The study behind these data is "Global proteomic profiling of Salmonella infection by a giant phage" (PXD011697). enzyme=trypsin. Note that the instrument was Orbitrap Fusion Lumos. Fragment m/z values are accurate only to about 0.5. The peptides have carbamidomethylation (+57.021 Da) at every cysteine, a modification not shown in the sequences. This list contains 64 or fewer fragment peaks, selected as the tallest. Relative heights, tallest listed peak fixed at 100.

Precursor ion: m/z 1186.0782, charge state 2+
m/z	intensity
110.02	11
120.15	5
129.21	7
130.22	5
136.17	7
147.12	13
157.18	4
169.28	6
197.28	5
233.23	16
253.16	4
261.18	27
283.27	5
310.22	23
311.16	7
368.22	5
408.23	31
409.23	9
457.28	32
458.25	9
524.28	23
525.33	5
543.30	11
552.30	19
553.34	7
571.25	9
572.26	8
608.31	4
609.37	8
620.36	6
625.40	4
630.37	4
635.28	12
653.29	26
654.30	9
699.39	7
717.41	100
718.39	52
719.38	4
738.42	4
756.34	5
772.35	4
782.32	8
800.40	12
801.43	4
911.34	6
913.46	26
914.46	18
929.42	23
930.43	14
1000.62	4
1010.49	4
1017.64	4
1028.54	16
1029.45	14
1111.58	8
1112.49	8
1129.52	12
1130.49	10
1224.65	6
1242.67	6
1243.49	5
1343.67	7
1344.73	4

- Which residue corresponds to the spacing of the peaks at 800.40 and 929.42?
  Observed difference: 129.02. Matching residue: glutamate (E). Residue mass: 129.04.

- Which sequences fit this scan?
  ALDDHTFEVTLSEPVPYFYK
Certainty: firm, 99%

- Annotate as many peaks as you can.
  147.12 -> y1, 310.22 -> y2, 457.28 -> y3, 620.36 -> y4, 717.41 -> y5, 913.46 -> y7, 1343.67 -> y11, 552.30 -> b5, 653.29 -> b6, 800.40 -> b7, 929.42 -> b8, 1028.54 -> b9, 129.21 -> y1-H2O, 699.39 -> y5-H2O, 635.28 -> b6-H2O, 782.32 -> b7-H2O, 911.34 -> b8-H2O, 1010.49 -> b9-H2O, 157.18 -> a2, 524.28 -> a5, 625.40 -> a6, 772.35 -> a7, 1000.62 -> a9, 1129.52 -> b10 or y9, 110.02 -> imm H, 120.15 -> imm F, 136.17 -> imm Y, 458.25 -> y3 M+1, 553.34 -> b5 M+1, 654.30 -> b6 M+1, 718.39 -> y5 M+1, 801.43 -> b7 M+1, 914.46 -> y7 M+1, 930.43 -> b8 M+1, 1344.73 -> y11 M+1

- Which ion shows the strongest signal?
  m/z 717.41 = y5; the last 5 residues (PYFYK), charge 1+.

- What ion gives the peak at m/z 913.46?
  Assignment for m/z 913.46: y7, i.e. the last 7 residues (PVPYFYK), charge 1+.

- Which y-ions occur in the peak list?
  y1, y2, y3, y4, y5, y7 and y11.